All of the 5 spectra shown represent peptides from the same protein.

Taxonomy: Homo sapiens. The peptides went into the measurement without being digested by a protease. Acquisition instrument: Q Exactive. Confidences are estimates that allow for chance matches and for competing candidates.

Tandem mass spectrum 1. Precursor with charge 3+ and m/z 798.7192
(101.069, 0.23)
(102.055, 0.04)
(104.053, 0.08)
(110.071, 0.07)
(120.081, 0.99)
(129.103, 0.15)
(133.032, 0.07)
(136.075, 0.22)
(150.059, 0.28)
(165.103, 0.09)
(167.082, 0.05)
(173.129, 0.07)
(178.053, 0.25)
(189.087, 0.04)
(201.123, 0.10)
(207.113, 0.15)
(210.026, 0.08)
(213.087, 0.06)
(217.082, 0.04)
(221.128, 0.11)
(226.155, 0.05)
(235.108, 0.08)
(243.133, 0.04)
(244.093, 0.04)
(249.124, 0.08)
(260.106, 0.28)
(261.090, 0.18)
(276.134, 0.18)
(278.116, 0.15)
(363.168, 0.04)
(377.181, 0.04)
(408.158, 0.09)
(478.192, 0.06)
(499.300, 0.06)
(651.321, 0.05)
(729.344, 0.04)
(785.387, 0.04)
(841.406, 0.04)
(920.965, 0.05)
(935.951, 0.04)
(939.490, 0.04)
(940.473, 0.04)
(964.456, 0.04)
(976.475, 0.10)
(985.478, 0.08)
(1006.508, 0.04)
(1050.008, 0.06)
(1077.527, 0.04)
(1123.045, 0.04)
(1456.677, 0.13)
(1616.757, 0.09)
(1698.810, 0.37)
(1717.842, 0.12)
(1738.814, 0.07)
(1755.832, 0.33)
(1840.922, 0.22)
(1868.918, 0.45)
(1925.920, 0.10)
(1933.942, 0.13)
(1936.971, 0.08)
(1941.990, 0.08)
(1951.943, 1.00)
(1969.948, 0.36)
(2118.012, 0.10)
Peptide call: YAQDTQEKLNHQLEGLTFQM, 99%
Identified fragments:
(101.069, 0.23) (unknown)
(102.055, 0.04) (Imm-E)
(104.053, 0.08) (Imm-M)
(110.071, 0.07) (Imm-H)
(120.081, 0.99) (Imm-F)
(129.103, 0.15) (unknown)
(133.032, 0.07) (unknown)
(136.075, 0.22) (Imm-Y)
(150.059, 0.28) (y1)
(165.103, 0.09) (unknown)
(167.082, 0.05) (unknown)
(173.129, 0.07) (unknown)
(178.053, 0.25) (unknown)
(189.087, 0.04) (internal DT-CO)
(201.123, 0.10) (unknown)
(207.113, 0.15) (a2)
(210.026, 0.08) (unknown)
(213.087, 0.06) (unknown)
(217.082, 0.04) (internal DT)
(221.128, 0.11) (internal TF-CO)
(226.155, 0.05) (unknown)
(235.108, 0.08) (b2)
(243.133, 0.04) (internal LE)
(244.093, 0.04) (internal QD)
(249.124, 0.08) (internal TF)
(260.106, 0.28) (y2-H2O)
(261.090, 0.18) (y2-NH3)
(276.134, 0.18) (internal FQ)
(278.116, 0.15) (y2)
(363.168, 0.04) (b3)
(377.181, 0.04) (internal TFQ)
(408.158, 0.09) (y3-NH3)
(478.192, 0.06) (b4)
(499.300, 0.06) (unknown)
(651.321, 0.05) (unknown)
(729.344, 0.04) (unknown)
(785.387, 0.04) (b13²⁺)
(841.406, 0.04) (b14-NH3²⁺)
(920.965, 0.05) (unknown)
(935.951, 0.04) (unknown)
(939.490, 0.04) (unknown)
(940.473, 0.04) (unknown)
(964.456, 0.04) (b8)
(976.475, 0.10) (b17-H2O²⁺)
(985.478, 0.08) (b17²⁺)
(1006.508, 0.04) (unknown)
(1050.008, 0.06) (b18-H2O²⁺)
(1077.527, 0.04) (b9)
(1123.045, 0.04) (b19²⁺)
(1456.677, 0.13) (b12)
(1616.757, 0.09) (unknown)
(1698.810, 0.37) (b14)
(1717.842, 0.12) (unknown)
(1738.814, 0.07) (b15-NH3)
(1755.832, 0.33) (b15)
(1840.922, 0.22) (a16)
(1868.918, 0.45) (b16)
(1925.920, 0.10) (unknown)
(1933.942, 0.13) (unknown)
(1936.971, 0.08) (unknown)
(1941.990, 0.08) (unknown)
(1951.943, 1.00) (b17-H2O)
(1969.948, 0.36) (b17)
(2118.012, 0.10) (unknown)

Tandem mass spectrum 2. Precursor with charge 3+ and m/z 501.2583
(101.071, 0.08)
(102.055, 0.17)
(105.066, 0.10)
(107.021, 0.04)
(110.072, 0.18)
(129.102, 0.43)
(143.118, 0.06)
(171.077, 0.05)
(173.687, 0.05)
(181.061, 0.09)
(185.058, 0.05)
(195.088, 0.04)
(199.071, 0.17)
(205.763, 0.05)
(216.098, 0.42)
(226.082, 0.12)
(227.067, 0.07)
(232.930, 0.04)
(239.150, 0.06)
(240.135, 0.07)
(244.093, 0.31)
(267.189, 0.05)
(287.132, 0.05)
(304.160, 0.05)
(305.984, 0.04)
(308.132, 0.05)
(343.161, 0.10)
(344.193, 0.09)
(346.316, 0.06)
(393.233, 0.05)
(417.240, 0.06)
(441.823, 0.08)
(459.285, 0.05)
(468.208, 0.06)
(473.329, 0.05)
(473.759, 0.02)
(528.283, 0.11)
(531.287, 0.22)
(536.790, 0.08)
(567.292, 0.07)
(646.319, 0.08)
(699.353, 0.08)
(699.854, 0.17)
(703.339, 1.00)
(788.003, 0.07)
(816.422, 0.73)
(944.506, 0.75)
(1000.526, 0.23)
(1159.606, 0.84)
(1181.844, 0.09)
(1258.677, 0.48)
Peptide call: NEVSQKIGDNLRE, 99%
Identified fragments:
(101.071, 0.08) (Imm-Q)
(102.055, 0.17) (Imm-E)
(105.066, 0.10) (unknown)
(107.021, 0.04) (unknown)
(110.072, 0.18) (unknown)
(129.102, 0.43) (unknown)
(143.118, 0.06) (unknown)
(171.077, 0.05) (unknown)
(173.687, 0.05) (unknown)
(181.061, 0.09) (unknown)
(185.058, 0.05) (unknown)
(195.088, 0.04) (unknown)
(199.071, 0.17) (unknown)
(205.763, 0.05) (unknown)
(216.098, 0.42) (a2)
(226.082, 0.12) (b2-H2O)
(227.067, 0.07) (b2-NH3)
(232.930, 0.04) (unknown)
(239.150, 0.06) (unknown)
(240.135, 0.07) (unknown)
(244.093, 0.31) (b2)
(267.189, 0.05) (unknown)
(287.132, 0.05) (y2-NH3)
(304.160, 0.05) (y2)
(305.984, 0.04) (unknown)
(308.132, 0.05) (unknown)
(343.161, 0.10) (b3)
(344.193, 0.09) (internal SQK)
(346.316, 0.06) (unknown)
(393.233, 0.05) (unknown)
(417.240, 0.06) (y3)
(441.823, 0.08) (unknown)
(459.285, 0.05) (unknown)
(468.208, 0.06) (unknown)
(473.329, 0.05) (unknown)
(473.759, 0.02) (unknown)
(528.283, 0.11) (y9-NH3²⁺)
(531.287, 0.22) (y4)
(536.790, 0.08) (y9²⁺)
(567.292, 0.07) (unknown)
(646.319, 0.08) (y5)
(699.353, 0.08) (unknown)
(699.854, 0.17) (unknown)
(703.339, 1.00) (y6)
(788.003, 0.07) (unknown)
(816.422, 0.73) (y7)
(944.506, 0.75) (y8)
(1000.526, 0.23) (unknown)
(1159.606, 0.84) (y10)
(1181.844, 0.09) (unknown)
(1258.677, 0.48) (y11)

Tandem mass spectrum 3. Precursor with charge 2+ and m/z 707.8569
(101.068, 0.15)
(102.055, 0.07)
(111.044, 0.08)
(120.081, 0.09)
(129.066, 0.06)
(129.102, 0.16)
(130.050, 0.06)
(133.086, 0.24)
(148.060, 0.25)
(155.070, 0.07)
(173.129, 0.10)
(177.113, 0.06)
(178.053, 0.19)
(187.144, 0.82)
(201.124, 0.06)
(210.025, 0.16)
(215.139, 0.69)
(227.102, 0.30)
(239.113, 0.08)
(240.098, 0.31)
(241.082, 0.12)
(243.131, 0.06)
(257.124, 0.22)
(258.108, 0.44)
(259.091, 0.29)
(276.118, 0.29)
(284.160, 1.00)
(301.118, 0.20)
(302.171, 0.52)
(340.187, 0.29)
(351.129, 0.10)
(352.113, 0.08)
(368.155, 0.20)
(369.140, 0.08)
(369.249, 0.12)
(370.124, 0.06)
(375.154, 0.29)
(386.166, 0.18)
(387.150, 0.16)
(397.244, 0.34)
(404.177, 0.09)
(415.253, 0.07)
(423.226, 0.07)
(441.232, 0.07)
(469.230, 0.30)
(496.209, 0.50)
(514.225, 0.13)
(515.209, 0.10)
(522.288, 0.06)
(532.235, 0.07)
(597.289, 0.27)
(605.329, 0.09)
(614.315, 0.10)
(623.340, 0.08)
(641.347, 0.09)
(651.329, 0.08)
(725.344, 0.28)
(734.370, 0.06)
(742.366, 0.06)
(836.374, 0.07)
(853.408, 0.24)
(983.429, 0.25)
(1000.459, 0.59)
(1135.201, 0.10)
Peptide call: TLSLPELEQQQE, 99%
Identified fragments:
(101.068, 0.15) (unknown)
(102.055, 0.07) (Imm-E)
(111.044, 0.08) (unknown)
(120.081, 0.09) (unknown)
(129.066, 0.06) (unknown)
(129.102, 0.16) (unknown)
(130.050, 0.06) (y1-H2O)
(133.086, 0.24) (unknown)
(148.060, 0.25) (y1)
(155.070, 0.07) (unknown)
(173.129, 0.10) (internal LS-CO)
(177.113, 0.06) (unknown)
(178.053, 0.19) (unknown)
(187.144, 0.82) (a2)
(201.124, 0.06) (internal LS)
(210.025, 0.16) (unknown)
(215.139, 0.69) (b2)
(227.102, 0.30) (internal PE)
(239.113, 0.08) (unknown)
(240.098, 0.31) (unknown)
(241.082, 0.12) (unknown)
(243.131, 0.06) (internal EL)
(257.124, 0.22) (internal QQ)
(258.108, 0.44) (y2-H2O)
(259.091, 0.29) (y2-NH3)
(276.118, 0.29) (y2)
(284.160, 1.00) (b3-H2O)
(301.118, 0.20) (unknown)
(302.171, 0.52) (b3)
(340.187, 0.29) (internal LPE)
(351.129, 0.10) (unknown)
(352.113, 0.08) (unknown)
(368.155, 0.20) (unknown)
(369.140, 0.08) (unknown)
(369.249, 0.12) (unknown)
(370.124, 0.06) (unknown)
(375.154, 0.29) (unknown)
(386.166, 0.18) (y3-H2O)
(387.150, 0.16) (y3-NH3)
(397.244, 0.34) (b4-H2O)
(404.177, 0.09) (y3)
(415.253, 0.07) (b4)
(423.226, 0.07) (unknown)
(441.232, 0.07) (unknown)
(469.230, 0.30) (internal PELE)
(496.209, 0.50) (unknown)
(514.225, 0.13) (y4-H2O)
(515.209, 0.10) (y4-NH3)
(522.288, 0.06) (unknown)
(532.235, 0.07) (y4)
(597.289, 0.27) (internal PELEQ)
(605.329, 0.09) (unknown)
(614.315, 0.10) (unknown)
(623.340, 0.08) (b6-H2O)
(641.347, 0.09) (b6)
(651.329, 0.08) (unknown)
(725.344, 0.28) (internal PELEQQ)
(734.370, 0.06) (unknown)
(742.366, 0.06) (unknown)
(836.374, 0.07) (unknown)
(853.408, 0.24) (unknown)
(983.429, 0.25) (y8-NH3)
(1000.459, 0.59) (y8)
(1135.201, 0.10) (unknown)

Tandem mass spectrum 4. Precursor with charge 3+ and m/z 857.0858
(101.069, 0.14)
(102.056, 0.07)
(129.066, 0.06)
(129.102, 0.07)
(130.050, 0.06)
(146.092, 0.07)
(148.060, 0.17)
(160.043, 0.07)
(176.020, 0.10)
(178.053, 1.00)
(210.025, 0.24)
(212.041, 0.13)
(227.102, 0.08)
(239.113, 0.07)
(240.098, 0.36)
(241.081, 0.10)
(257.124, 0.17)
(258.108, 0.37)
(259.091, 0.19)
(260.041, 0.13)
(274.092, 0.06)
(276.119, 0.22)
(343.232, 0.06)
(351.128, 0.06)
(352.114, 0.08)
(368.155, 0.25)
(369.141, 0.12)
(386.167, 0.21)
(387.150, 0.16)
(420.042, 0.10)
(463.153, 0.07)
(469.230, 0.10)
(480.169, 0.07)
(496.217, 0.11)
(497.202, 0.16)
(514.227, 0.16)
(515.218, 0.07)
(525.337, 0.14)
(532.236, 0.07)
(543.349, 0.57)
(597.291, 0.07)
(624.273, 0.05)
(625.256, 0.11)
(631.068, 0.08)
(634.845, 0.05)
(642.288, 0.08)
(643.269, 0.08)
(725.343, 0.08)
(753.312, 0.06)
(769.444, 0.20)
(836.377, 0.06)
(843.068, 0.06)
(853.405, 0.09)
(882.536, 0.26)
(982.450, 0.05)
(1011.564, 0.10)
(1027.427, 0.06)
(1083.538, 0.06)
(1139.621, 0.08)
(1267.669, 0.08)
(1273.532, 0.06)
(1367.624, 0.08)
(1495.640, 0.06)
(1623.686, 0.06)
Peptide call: KTLSLPELEQQQEQQQEQQQE, 99%
Identified fragments:
(101.069, 0.14) (Imm-Q)
(102.056, 0.07) (Imm-E)
(129.066, 0.06) (unknown)
(129.102, 0.07) (unknown)
(130.050, 0.06) (y1-H2O)
(146.092, 0.07) (unknown)
(148.060, 0.17) (y1)
(160.043, 0.07) (unknown)
(176.020, 0.10) (unknown)
(178.053, 1.00) (unknown)
(210.025, 0.24) (unknown)
(212.041, 0.13) (unknown)
(227.102, 0.08) (unknown)
(239.113, 0.07) (unknown)
(240.098, 0.36) (unknown)
(241.081, 0.10) (unknown)
(257.124, 0.17) (unknown)
(258.108, 0.37) (y2-H2O)
(259.091, 0.19) (y2-NH3)
(260.041, 0.13) (unknown)
(274.092, 0.06) (unknown)
(276.119, 0.22) (y2)
(343.232, 0.06) (b3)
(351.128, 0.06) (unknown)
(352.114, 0.08) (unknown)
(368.155, 0.25) (unknown)
(369.141, 0.12) (unknown)
(386.167, 0.21) (y3-H2O)
(387.150, 0.16) (y3-NH3)
(420.042, 0.10) (unknown)
(463.153, 0.07) (unknown)
(469.230, 0.10) (internal PELE)
(480.169, 0.07) (unknown)
(496.217, 0.11) (unknown)
(497.202, 0.16) (unknown)
(514.227, 0.16) (y4-H2O)
(515.218, 0.07) (unknown)
(525.337, 0.14) (b5-H2O)
(532.236, 0.07) (y4)
(543.349, 0.57) (b5)
(597.291, 0.07) (internal PELEQ)
(624.273, 0.05) (unknown)
(625.256, 0.11) (unknown)
(631.068, 0.08) (unknown)
(634.845, 0.05) (unknown)
(642.288, 0.08) (unknown)
(643.269, 0.08) (y5-H2O)
(725.343, 0.08) (internal PELEQQ)
(753.312, 0.06) (unknown)
(769.444, 0.20) (b7)
(836.377, 0.06) (unknown)
(843.068, 0.06) (unknown)
(853.405, 0.09) (unknown)
(882.536, 0.26) (b8)
(982.450, 0.05) (unknown)
(1011.564, 0.10) (b9)
(1027.427, 0.06) (unknown)
(1083.538, 0.06) (b18²⁺)
(1139.621, 0.08) (b10)
(1267.669, 0.08) (unknown)
(1273.532, 0.06) (unknown)
(1367.624, 0.08) (unknown)
(1495.640, 0.06) (unknown)
(1623.686, 0.06) (unknown)

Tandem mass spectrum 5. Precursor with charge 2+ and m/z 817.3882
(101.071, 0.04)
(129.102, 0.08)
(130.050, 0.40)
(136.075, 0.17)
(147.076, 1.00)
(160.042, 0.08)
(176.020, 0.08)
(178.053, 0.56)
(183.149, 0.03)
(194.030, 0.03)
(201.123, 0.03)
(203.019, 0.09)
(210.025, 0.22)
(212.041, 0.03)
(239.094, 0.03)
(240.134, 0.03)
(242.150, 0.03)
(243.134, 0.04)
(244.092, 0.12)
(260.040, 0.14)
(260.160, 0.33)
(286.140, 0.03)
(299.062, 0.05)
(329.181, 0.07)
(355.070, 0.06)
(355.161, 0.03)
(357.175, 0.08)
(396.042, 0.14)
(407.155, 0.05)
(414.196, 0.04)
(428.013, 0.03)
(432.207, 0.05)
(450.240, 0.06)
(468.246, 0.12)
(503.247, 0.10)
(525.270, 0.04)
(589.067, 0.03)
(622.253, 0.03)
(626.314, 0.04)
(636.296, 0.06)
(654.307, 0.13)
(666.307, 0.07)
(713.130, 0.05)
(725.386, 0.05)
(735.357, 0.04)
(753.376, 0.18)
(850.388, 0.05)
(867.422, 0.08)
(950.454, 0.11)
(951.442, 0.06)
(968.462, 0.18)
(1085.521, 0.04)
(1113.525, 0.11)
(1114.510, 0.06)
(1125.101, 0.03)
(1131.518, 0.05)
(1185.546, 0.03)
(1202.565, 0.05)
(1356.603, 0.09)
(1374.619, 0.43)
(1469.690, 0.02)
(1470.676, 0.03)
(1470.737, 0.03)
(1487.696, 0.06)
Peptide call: (pyro)-QDKLGEVNTYAGDLQ, 99%
Identified fragments:
(101.071, 0.04) (Imm-Q)
(129.102, 0.08) (unknown)
(130.050, 0.40) (y1-NH3)
(136.075, 0.17) (Imm-Y)
(147.076, 1.00) (y1)
(160.042, 0.08) (unknown)
(176.020, 0.08) (unknown)
(178.053, 0.56) (unknown)
(183.149, 0.03) (unknown)
(194.030, 0.03) (unknown)
(201.123, 0.03) (unknown)
(203.019, 0.09) (unknown)
(210.025, 0.22) (unknown)
(212.041, 0.03) (unknown)
(239.094, 0.03) (unknown)
(240.134, 0.03) (unknown)
(242.150, 0.03) (y2-H2O)
(243.134, 0.04) (y2-NH3)
(244.092, 0.12) (internal AGD)
(260.040, 0.14) (unknown)
(260.160, 0.33) (y2)
(286.140, 0.03) (internal GEV)
(299.062, 0.05) (unknown)
(329.181, 0.07) (unknown)
(355.070, 0.06) (unknown)
(355.161, 0.03) (b3)
(357.175, 0.08) (y3-H2O)
(396.042, 0.14) (unknown)
(407.155, 0.05) (internal YAGD)
(414.196, 0.04) (y4-H2O)
(428.013, 0.03) (unknown)
(432.207, 0.05) (y4)
(450.240, 0.06) (b4-H2O)
(468.246, 0.12) (b4)
(503.247, 0.10) (y5)
(525.270, 0.04) (b5)
(589.067, 0.03) (unknown)
(622.253, 0.03) (unknown)
(626.314, 0.04) (a6)
(636.296, 0.06) (b6-H2O)
(654.307, 0.13) (b6)
(666.307, 0.07) (y6)
(713.130, 0.05) (unknown)
(725.386, 0.05) (a7)
(735.357, 0.04) (b7-H2O)
(753.376, 0.18) (b7)
(850.388, 0.05) (b8-NH3)
(867.422, 0.08) (b8)
(950.454, 0.11) (b9-H2O)
(951.442, 0.06) (b9-NH3)
(968.462, 0.18) (b9)
(1085.521, 0.04) (unknown)
(1113.525, 0.11) (b10-H2O)
(1114.510, 0.06) (b10-NH3)
(1125.101, 0.03) (unknown)
(1131.518, 0.05) (b10)
(1185.546, 0.03) (b11-NH3)
(1202.565, 0.05) (b11)
(1356.603, 0.09) (b13-H2O)
(1374.619, 0.43) (b13)
(1469.690, 0.02) (b14-H2O)
(1470.676, 0.03) (b14-NH3)
(1470.737, 0.03) (unknown)
(1487.696, 0.06) (b14)

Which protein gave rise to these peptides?
Apolipoprotein A-IV (APOA4, P06727).

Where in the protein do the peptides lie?
QDKLGEVNTYAGDLQ (63-77), NEVSQKIGDNLRE (118-130), YAQDTQEKLNHQLEGLTFQM (226-245), KTLSLPELEQQQEQQQEQQQE (366-386), TLSLPELEQQQE (367-378).

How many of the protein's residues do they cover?
17% of the sequence (69 out of 396 residues).